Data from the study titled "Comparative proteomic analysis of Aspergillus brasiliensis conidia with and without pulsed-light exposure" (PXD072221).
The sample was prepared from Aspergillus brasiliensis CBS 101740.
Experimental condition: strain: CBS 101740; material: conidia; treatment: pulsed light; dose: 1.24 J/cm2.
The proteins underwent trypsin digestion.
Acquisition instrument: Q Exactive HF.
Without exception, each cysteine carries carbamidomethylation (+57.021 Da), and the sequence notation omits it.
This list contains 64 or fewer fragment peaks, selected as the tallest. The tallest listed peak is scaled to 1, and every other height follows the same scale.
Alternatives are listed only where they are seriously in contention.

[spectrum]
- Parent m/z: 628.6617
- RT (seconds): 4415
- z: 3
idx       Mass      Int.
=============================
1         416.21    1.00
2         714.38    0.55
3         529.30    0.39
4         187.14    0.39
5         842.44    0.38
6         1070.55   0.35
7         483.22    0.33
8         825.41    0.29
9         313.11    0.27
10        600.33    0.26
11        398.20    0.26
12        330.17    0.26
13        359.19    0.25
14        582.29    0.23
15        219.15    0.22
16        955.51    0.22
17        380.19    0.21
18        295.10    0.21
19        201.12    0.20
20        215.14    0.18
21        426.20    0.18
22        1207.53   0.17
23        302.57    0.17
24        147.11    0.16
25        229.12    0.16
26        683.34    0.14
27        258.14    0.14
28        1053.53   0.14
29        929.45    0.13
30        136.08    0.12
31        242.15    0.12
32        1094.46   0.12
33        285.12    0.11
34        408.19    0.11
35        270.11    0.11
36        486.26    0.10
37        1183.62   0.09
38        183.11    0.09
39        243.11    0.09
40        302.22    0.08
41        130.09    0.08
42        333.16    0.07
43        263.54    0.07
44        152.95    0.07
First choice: EGGSIGVTLDIQNALGPDK 99%
Formula: C80H134N22O30; Calculated mass: 1882.9636 Da; Error: -0.2 ppm; Backbone bonds with an ion: 9 of 18; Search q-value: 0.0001; Source protein: Peptidase M20 dimerisation domain-containing protein (ASPBRDRAFT_164186, A0A1L9U3D3); Organism: Aspergillus brasiliensis; Precursor neutral mass: 1882.963 Da; Order taken from the database: E1-T8, I11-Q12, P17-D18
Peak assignments: y1-NH3 (130.09) | y1 (147.11) | int. SI-H2O (183.11) | int. TL-CO (187.14) | int. SI (201.12) | int. TL (215.14) | int. LD (229.12) | int. IQ (242.15) | int. QN (243.11) | int. GSI (258.14) | int. GPD (270.11) | b4-H2O (313.11) | int. TLD (330.17) | y3 (359.19) | y4-H2O (398.20) | y4 (416.21) | b5-H2O (426.20) | b6-H2O (483.22) | y5 (529.30) | b7-H2O (582.29) | y6 (600.33) | b8-H2O (683.34) | y7 (714.38) | y8-NH3 (825.41) | b10 (929.45) | y9 (955.51) | y10 (1070.55) | y11 (1183.62)